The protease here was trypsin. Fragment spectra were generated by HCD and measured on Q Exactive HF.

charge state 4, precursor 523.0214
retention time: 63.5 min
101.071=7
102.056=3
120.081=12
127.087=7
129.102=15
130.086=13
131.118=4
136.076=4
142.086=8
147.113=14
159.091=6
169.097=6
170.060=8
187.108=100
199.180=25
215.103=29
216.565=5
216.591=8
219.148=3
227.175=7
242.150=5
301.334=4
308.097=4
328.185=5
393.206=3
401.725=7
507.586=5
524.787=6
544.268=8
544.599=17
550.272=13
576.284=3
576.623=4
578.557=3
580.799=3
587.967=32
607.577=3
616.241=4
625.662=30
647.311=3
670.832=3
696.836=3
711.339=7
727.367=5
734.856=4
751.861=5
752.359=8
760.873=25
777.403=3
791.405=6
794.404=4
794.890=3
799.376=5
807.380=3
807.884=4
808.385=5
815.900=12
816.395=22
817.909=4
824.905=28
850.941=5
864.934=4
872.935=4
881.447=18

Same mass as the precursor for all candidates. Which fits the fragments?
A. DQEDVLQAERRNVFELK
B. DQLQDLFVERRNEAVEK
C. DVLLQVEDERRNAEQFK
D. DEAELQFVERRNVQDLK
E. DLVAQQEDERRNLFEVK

C (DVLLQVEDERRNAEQFK). Matches among the b and y ions: 2 for A, 1 for B, 13 for C, 1 for D and 5 for E.

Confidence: 99%
Assignments: 101.071 (imm. Q); 102.056 (imm. E); 120.081 (imm. F); 129.102 (y1-H2O); 130.086 (y1-NH3); 147.113 (y1); 187.108 (a2); 199.180 (internal LL-CO); 215.103 (b2); 227.175 (internal LL); 242.150 (internal LQ); 328.185 (b3); 393.206 (y9+++); 507.586 (y12+++); 524.787 (y8++); 550.272 (y13+++); 580.799 (y9-NH3++); 587.967 (y14+++); 625.662 (y15+++); 711.339 (y11++); 752.359 (y12-NH3++); 760.873 (y12++); 815.900 (y13-H2O++); 816.395 (y13-NH3++); 824.905 (y13++); 872.935 (y14-NH3++); 881.447 (y14++)